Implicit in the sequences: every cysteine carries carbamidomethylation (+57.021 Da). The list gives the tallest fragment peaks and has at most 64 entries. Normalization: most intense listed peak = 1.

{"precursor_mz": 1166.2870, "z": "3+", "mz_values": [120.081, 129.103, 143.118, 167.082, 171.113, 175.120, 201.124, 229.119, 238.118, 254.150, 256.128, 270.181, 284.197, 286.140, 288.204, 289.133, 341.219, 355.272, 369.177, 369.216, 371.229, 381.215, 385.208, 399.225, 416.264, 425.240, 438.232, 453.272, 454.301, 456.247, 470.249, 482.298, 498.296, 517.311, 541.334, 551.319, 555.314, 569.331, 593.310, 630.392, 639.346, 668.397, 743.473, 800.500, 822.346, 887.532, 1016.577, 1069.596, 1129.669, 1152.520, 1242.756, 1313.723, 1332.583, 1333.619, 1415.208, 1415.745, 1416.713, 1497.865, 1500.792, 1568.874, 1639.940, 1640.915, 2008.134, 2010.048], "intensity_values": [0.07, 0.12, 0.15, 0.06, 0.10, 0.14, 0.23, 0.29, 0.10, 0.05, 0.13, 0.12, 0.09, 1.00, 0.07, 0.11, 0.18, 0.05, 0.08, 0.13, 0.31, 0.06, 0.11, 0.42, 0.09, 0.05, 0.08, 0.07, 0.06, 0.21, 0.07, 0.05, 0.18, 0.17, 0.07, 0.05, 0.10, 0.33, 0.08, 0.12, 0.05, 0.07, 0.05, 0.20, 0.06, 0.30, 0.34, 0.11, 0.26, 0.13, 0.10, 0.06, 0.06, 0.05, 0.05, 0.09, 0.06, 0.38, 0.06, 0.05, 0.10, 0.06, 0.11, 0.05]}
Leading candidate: DLGIVAVGFSGGQCKPGVDAAPSALIESGLLTQLR, very strong, 99%
PTMs: only the fixed ones | Elemental formula: C153H254N42O49S | Calculated monoisotopic mass: 3495.8396 Da | Explained intensity: 77% | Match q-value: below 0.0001 | Source protein: Arginase (aga-1, P33280) | Taxon: Neurospora crassa | Observed mass: 3495.839 Da | Order not shown by the fragments: D1-L2, G8-K15, P16-D19, P22-A24
Peaks accounted for:
imm F: 120.081
internal LG-CO: 143.118
internal LG: 171.113
y_1: 175.120
a_2: 201.124
b_2: 229.119
internal APS-H2O: 238.118
internal PGV: 254.150
internal APS: 256.128
internal GIV: 270.181
internal LGI: 284.197
b_3: 286.140
y_2: 288.204
internal CK: 289.133
internal GIVA: 341.219
internal PGVD: 369.177
internal PSAL: 369.216
a_4: 371.229
b_4-H2O: 381.215
b_4: 399.225
y_3: 416.264
internal PSALI: 482.298
b_5: 498.296
y_4: 517.311
a_6: 541.334
b_6-H2O: 551.319
b_6: 569.331
y_5: 630.392
b_7: 668.397
y_6: 743.473
y_7: 800.500
y_8: 887.532
y_9: 1016.577
y_10: 1129.669
y_11: 1242.756
y_14: 1497.865
y_16: 1639.940
y_20: 2008.134

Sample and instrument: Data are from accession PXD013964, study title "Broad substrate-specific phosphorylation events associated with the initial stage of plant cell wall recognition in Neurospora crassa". The sample was taken from Neurospora crassa. Sample conditions: strain: FGSC 2489; genotype: wild type; medium: Vogel's salts, pre-grown on 2% sucrose; treatment: cellobiose; dose: 0.5%; time: 2 minute. The proteins underwent trypsin digestion. Acquisition was done on Q Exactive.